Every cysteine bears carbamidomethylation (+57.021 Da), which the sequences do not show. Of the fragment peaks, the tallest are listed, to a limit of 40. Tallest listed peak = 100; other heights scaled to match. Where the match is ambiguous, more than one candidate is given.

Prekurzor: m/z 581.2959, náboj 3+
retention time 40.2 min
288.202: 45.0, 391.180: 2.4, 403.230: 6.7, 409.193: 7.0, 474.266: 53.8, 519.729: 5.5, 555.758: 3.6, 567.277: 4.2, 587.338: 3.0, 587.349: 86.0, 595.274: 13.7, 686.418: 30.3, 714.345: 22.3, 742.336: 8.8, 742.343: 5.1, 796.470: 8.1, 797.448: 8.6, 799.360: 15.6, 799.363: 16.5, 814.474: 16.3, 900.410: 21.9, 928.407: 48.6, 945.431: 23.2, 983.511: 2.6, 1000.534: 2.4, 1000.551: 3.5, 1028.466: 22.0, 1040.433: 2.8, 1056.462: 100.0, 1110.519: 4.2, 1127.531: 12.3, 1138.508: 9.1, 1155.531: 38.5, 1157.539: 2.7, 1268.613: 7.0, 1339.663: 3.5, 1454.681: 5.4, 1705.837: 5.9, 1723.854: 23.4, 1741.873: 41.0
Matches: {"HRDWFGEQVIADLR": "99%"}
PTMs: none | Mass error: -2.1 ppm | Share of listed intensity explained: 87% | Bonds covered: 10 of 13 | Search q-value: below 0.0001 | From protein: Arginine N-succinyltransferase, beta chain (CCNA_00617, A0A0H3C7E0) | Organism: Caulobacter vibrioides | Observed mass: 1740.866 Da
Ion assignments: 288.202 = y(2)+, 391.180 = b(3)-H2O+, 403.230 = y(3)+, 409.193 = b(3)+, 474.266 = y(4)+, 519.729 = b(8)-H2O++, 567.277 = a(4)+, 587.349 = y(5)+, 595.274 = b(4)+, 686.418 = y(6)+, 714.345 = a(5)+, 742.343 = b(5)+, 796.470 = y(7)-H2O+, 797.448 = y(7)-NH3+, 799.363 = b(6)+, 814.474 = y(7)+, 900.410 = a(7)+, 928.407 = b(7)+, 983.511 = y(9)-NH3+, 1000.534 = y(9)+, 1028.466 = a(8)+, 1056.462 = b(8)+, 1127.531 = a(9)+, 1138.508 = b(9)-NH3+, 1155.531 = b(9)+, 1268.613 = b(10)+, 1339.663 = b(11)+, 1454.681 = b(12)+, 1741.873 = prec+

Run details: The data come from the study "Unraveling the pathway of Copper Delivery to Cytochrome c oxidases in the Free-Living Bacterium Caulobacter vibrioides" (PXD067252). The sample originates from Caulobacter vibrioides NA1000. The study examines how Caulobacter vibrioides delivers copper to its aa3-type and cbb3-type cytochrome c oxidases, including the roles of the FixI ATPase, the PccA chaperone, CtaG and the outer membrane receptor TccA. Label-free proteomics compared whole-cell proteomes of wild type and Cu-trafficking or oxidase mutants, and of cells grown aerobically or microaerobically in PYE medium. Experimental condition: strain: NA1000; material: whole cells. Peptides were generated by digestion with trypsin. These spectra were measured on timsTOF Pro.